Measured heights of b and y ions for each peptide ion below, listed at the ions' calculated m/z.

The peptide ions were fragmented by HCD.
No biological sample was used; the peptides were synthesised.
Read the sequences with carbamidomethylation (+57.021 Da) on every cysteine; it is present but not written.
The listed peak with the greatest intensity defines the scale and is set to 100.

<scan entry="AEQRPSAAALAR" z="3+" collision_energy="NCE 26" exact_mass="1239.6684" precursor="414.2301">
<mz_values>520.80 585.32 430.28 359.24 201.09 456.77 501.31 175.12 740.37 246.16 406.21 370.69 756.44 811.41 659.38 669.33 243.13 572.35 378.72 335.17 882.44 485.25 441.73 215.64 180.12</mz_values>
<intensity_values>100 29 17 12 12 11 10 8 6 6 5 5 4 4 2 2 2 2 2 1 1 1 1 1 1</intensity_values>
<annotation>"y10++" "y11++" "y4" "y3" "b2" "y9++" "y5" "y1" "b7" "y2" "b8++" "b7++" "y8" "b8" "y7" "b6" "b4++" "y6" "y8++" "b6++" "b9" "b4" "b9++" "y4++" "y3++"</annotation>
</scan>

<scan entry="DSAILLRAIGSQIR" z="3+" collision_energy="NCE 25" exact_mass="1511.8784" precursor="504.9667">
<mz_values>563.86 620.40 655.92 507.31 560.32 203.07 274.10 387.19 450.77 840.49 385.23 500.27 744.44 420.75 699.43 503.29 673.40 175.12 288.20 337.20 416.26 280.66 769.46</mz_values>
<intensity_values>100 66 59 32 18 11 10 10 6 5 3 2 2 2 2 2 1 1 1 1 1 1 1</intensity_values>
<annotation>"y10++" "y11++" "y12++" "y9++" "y5" "b2" "b3" "b4" "y8++" "b8" "b7++" "b5" "y7" "b8++" "y13++" "y4" "y6" "y1" "y2" "y6++" "y3" "y5++" "b7"</annotation>
</scan>

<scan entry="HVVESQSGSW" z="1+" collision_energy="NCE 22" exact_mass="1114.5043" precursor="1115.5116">
<mz_values>911.42 680.34 879.38 767.37 824.39 465.25 552.28 780.32 336.20 237.13 651.27</mz_values>
<intensity_values>100 58 57 50 45 35 25 25 18 16 14</intensity_values>
<annotation>"b9" "b6" "y8" "b7" "b8" "b4" "b5" "y7" "b3" "b2" "y6"</annotation>
</scan>

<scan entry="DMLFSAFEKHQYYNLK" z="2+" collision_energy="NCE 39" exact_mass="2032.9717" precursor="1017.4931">
<mz_values>247.07 360.16 147.11 260.20 828.43 374.24 700.37 965.48 665.30 507.23 537.30</mz_values>
<intensity_values>100 31 26 15 11 10 9 8 8 7 6</intensity_values>
<annotation>"b2" "b3" "y1" "y2" "y6" "y3" "y5" "y7" "b6" "b4" "y4"</annotation>
</scan>